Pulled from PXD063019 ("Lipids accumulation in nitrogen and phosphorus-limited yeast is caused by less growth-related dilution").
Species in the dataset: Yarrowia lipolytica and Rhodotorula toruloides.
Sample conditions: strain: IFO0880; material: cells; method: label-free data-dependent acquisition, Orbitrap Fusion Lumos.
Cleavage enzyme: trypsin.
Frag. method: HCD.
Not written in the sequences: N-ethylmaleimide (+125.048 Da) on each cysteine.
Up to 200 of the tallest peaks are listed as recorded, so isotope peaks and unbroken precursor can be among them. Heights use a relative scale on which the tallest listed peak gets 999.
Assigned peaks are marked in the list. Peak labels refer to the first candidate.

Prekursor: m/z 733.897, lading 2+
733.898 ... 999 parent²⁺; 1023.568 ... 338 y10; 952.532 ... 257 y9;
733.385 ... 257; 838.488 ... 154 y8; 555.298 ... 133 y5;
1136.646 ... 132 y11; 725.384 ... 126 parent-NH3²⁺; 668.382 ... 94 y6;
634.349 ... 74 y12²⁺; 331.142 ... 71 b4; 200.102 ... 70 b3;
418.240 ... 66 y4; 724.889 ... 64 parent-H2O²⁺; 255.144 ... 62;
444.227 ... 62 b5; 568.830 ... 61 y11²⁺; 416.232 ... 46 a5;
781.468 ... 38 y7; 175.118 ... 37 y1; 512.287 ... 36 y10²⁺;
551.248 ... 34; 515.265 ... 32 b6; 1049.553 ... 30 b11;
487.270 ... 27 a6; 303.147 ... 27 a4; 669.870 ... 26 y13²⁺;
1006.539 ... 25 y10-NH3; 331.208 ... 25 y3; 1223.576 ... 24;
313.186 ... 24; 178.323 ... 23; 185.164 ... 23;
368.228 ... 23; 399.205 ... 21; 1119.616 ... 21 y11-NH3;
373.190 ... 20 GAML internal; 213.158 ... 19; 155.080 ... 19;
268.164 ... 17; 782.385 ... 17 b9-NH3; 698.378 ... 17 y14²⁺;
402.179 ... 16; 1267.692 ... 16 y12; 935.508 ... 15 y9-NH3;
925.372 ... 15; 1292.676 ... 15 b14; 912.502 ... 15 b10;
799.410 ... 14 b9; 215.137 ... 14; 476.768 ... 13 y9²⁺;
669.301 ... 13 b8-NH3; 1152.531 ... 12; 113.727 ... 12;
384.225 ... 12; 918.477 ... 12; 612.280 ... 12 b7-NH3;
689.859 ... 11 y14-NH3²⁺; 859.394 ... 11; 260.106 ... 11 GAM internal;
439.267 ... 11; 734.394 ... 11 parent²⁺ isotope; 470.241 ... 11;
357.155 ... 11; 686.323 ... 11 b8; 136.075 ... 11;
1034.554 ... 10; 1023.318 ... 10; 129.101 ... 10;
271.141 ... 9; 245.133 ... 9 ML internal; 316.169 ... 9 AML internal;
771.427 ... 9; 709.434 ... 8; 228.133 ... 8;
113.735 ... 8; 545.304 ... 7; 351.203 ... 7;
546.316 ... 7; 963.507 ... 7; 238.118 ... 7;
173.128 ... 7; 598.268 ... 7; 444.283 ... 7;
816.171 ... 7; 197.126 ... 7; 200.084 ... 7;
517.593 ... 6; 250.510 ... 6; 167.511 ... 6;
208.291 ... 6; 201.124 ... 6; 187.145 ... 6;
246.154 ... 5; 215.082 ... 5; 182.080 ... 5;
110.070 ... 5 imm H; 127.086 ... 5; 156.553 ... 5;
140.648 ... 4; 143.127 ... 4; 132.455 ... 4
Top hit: AGAMLANGLIHSGVR
Confidence in the match: 99%
Chemical formula: C62H107N21O18S
Intensity explained: 78%